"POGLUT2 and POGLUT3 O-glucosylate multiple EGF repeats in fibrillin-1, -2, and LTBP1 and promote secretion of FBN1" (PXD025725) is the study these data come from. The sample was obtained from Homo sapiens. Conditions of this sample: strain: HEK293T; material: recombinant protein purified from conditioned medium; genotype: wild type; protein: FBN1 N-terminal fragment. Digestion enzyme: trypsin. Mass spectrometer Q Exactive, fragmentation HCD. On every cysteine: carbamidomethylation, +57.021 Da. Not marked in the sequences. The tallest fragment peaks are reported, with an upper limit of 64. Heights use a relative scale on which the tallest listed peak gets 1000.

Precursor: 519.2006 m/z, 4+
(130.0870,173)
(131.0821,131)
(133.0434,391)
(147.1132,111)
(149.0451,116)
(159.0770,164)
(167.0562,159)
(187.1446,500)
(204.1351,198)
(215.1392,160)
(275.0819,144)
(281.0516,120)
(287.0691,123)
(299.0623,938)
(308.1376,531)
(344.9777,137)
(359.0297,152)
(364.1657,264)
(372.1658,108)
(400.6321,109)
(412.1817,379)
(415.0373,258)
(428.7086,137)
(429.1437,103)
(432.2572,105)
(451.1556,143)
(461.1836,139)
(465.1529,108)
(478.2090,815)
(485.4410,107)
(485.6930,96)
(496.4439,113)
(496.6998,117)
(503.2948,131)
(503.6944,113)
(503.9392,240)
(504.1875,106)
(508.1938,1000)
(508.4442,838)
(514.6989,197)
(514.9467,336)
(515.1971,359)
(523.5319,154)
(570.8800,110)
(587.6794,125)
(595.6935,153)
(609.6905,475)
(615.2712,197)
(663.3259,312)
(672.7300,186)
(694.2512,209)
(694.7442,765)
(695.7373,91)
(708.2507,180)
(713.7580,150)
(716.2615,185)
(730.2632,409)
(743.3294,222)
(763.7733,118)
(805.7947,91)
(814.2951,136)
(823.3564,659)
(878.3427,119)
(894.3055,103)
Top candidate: TGCTDINECEIGAHNCGK with a calcium ion in place of two protons (+37.947 Da) (unlocalised)
How sure: strong, 90%
Next best: none found
Protein match: Fibrillin-1 (FBN1, P35555)
Protein's organism: Homo sapiens
Observed mass: 2072.773 Da
Marked peaks:
y1-NH3: 130.0870
a2: 131.0821
imm C(cam): 133.0434
y1: 147.1132
b2: 159.0770
y2: 204.1351
y5^2+: 308.1376
y3: 364.1657
y7^2+: 372.1658
y8^2+: 428.7086
y4-NH3: 461.1836
y4: 478.2090
precursor-H2O^4+: 514.6989
precursor-NH3^4+: 514.9467
precursor-NH3^4+ isotope: 515.1971
y5: 615.2712
y12^2+: 713.7580
y7: 743.3294
y15^2+: 878.3427